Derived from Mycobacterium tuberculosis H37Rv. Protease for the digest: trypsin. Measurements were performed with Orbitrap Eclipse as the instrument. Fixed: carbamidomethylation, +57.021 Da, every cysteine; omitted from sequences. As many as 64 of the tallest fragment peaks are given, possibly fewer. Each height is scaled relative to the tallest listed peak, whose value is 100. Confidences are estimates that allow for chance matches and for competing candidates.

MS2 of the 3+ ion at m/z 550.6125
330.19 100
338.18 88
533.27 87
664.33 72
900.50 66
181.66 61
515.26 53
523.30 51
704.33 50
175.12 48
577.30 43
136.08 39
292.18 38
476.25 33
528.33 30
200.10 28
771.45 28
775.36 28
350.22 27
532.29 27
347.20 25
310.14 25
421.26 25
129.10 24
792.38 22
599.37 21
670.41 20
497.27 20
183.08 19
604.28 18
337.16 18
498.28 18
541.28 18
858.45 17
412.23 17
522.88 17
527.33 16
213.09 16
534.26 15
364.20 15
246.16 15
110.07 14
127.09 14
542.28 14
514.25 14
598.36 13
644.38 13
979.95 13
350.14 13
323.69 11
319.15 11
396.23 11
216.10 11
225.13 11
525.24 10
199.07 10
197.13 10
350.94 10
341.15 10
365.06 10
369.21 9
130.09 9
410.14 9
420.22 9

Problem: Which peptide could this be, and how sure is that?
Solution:
1. VLHAQPPDQSTETAR	0.99

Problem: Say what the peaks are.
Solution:
664.33 → y6
175.12 → y1
577.30 → y5
476.25 → y4
775.36 → y7-NH3
350.22 → b3
532.29 → b5-NH3
347.20 → y3
310.14 → int(PPD)
421.26 → b4
792.38 → y7
337.16 → int(HAQ)
858.45 → b8
246.16 → y2
110.07 → immonium H
323.69 → b6++
525.24 → int(PPDQS)
341.15 → int(PDQ)

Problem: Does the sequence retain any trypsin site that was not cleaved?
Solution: It has none.

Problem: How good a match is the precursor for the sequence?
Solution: The m/z calculates to 550.6129, so the error is -0.7 ppm.